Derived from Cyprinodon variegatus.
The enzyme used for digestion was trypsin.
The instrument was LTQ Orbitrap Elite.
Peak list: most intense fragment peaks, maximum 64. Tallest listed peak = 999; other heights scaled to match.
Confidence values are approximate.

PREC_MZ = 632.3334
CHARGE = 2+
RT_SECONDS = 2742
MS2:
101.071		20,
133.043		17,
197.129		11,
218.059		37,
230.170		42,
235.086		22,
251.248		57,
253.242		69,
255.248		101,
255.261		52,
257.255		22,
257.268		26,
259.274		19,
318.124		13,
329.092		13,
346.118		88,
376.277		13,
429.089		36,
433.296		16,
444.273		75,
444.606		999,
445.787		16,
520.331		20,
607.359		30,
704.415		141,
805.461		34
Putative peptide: C[Carbamidomethyl]GQITPSSGK[TMT6plex] (confidence 0.99)
Modifications: carbamidomethylation on C1 and a TMT 6/10/11-plex tag on K10; Calculated mass: 1262.6492 Da; Error: +2.4 ppm; Share of listed intensity explained: 24%; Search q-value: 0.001; Species: Cyprinodon variegatus
Ions assigned: y1 376.28, y2 433.30, y3 520.33, y4 607.36, y5 704.42, y6 805.46, b2 218.06, b3 346.12, b3-NH3 329.09, a1 133.04, a3 318.12, immonium Q 101.07, intact tag 230.17